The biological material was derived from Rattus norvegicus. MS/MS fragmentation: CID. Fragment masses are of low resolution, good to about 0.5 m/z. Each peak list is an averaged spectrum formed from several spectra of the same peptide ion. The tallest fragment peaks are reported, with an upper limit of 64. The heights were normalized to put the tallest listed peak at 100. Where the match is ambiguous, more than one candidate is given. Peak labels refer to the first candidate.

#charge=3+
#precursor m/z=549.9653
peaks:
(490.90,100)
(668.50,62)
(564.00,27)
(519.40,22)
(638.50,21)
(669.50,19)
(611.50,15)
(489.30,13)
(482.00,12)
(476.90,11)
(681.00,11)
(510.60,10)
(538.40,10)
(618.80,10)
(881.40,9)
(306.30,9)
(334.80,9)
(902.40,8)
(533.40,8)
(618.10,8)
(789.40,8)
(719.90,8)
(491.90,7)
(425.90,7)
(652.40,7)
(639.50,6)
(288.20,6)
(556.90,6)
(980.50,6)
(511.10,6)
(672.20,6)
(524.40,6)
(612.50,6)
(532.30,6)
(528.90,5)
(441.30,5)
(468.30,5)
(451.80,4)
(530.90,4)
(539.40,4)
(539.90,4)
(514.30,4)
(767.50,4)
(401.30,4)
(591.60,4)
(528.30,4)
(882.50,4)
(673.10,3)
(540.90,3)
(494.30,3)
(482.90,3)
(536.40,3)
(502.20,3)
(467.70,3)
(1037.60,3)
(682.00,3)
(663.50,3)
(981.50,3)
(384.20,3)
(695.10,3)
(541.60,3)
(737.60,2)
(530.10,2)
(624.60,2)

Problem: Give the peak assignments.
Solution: 288.20 (y(2)) | 306.30 (y(5) 2+) | 334.80 (y(6) 2+) | 401.30 (y(3)) | 482.00 (b(9)-H2O 2+) | 490.90 (b(9) 2+) | 494.30 (b(4)) | 519.40 (b(10) 2+) | 611.50 (y(5)) | 612.50 (y(5) iso1) | 652.40 (b(6)) | 668.50 (y(6)) | 669.50 (y(6) iso1) | 681.00 (b(13) 2+) | 737.60 (b(14) 2+) | 881.40 (b(8)) | 882.50 (b(8) iso1) | 980.50 (b(9)) | 981.50 (b(9) iso1) | 1037.60 (b(10))

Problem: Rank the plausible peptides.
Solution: HNELTGDNVGPLILR
Probability correct: 99%

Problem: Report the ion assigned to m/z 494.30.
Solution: Ion: b(4). m/z: 494.30. Corresponds to the first 4 residues (HNEL), charge 1+.

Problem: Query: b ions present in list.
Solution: b4, b6, b8, b9, b10, b13 and b14.

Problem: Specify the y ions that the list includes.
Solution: y2, y3, y5 and y6.

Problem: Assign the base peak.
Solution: The m/z 490.90 peak is b(9) 2+, meaning the first 9 residues (HNELTGDNV), charge 2+.